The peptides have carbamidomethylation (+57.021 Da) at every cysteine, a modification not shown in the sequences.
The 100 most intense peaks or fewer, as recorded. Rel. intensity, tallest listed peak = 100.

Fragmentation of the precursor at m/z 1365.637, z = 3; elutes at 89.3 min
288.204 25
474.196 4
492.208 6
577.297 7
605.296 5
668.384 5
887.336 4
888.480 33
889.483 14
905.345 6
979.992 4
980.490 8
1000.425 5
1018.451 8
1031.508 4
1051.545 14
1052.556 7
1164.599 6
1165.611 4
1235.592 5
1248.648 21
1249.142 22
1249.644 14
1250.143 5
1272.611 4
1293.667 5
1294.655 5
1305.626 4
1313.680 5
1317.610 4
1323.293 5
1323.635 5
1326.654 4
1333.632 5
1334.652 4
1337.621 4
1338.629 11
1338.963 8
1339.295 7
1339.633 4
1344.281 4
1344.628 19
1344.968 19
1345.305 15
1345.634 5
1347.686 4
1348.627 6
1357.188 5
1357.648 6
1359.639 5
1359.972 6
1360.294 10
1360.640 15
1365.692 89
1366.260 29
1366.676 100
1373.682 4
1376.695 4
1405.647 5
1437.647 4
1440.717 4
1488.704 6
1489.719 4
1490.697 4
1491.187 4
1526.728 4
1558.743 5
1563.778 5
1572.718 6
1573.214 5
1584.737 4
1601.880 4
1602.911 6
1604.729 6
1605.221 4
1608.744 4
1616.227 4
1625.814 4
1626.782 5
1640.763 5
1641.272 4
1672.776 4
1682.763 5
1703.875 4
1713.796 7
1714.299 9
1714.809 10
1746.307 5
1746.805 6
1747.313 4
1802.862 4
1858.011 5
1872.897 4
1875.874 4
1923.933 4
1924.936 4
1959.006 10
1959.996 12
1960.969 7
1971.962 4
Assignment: ESFQIFLDELHEHGQLHSM(+15.99)SSWM(+15.99)ELYPTISSDIR [0.99]
Molecular formula: C181H268N46O59S2 | Explained intensity: 22% | Bond coverage: 16 of 33 | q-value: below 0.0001 | Protein match: Pre-mRNA-processing factor 40 homolog A (PRPF40A, O75400) | Location: 612-645 | Protein's organism: Homo sapiens | Precursor neutral mass: 4093.889 Da
Fragment matches: y8 (888.480); y2 (288.204); y9 (1051.545); y8 isotope (889.483); y14 isotope (1714.809); b8 (980.490); y5 (577.297); y14 (1713.796); y9 isotope (1052.556); b4 (492.208); b12 (1488.704); y11 (1293.667); b11 (1359.639); y13 (1626.782); b14 (1682.763); y21^2 (1235.592); b5 (605.296); y12 (1440.717); b16 (1923.933); b12 isotope (1489.719); b13-NH3 (1608.744); b4-H2O (474.196); b16 isotope (1924.936)

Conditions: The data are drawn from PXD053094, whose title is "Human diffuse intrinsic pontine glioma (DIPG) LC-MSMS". Material from Homo sapiens was analysed. Sample details: material: anti-Flag immunoprecipitate from whole-cell lysate; extract: Flag affinity pull-down, SDS-PAGE gel bands. Protein cleavage by trypsin. These are HCD spectra acquired on Q Exactive HF.